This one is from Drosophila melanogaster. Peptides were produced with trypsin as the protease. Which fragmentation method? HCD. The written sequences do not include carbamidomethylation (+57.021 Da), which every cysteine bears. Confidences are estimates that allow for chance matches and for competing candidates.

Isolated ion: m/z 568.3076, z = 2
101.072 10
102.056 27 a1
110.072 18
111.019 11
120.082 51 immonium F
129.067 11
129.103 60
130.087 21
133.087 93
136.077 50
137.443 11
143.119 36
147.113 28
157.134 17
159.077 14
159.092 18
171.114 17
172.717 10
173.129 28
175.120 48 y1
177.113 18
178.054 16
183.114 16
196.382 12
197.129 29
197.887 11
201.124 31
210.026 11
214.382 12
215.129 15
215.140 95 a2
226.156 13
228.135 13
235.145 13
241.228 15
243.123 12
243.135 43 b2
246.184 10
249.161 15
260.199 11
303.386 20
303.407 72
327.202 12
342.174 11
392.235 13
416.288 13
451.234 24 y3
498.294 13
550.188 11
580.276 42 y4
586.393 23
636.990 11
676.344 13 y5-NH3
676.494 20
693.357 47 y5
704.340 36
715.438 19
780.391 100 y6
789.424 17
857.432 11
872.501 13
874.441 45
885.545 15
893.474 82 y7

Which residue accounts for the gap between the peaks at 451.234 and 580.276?
A difference of 129.042 is observed; it matches glutamate (E), residue mass 129.043.

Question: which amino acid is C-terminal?
That is arginine (R).

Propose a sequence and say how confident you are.
EILSLEFER
Certainty: 99%
Runners-up: none found

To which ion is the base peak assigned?
m/z 780.391 is y6: the last 6 residues (SLEFER), charge 1+.

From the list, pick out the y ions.
y1, y3, y4, y5, y6 and y7.

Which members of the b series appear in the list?
b2.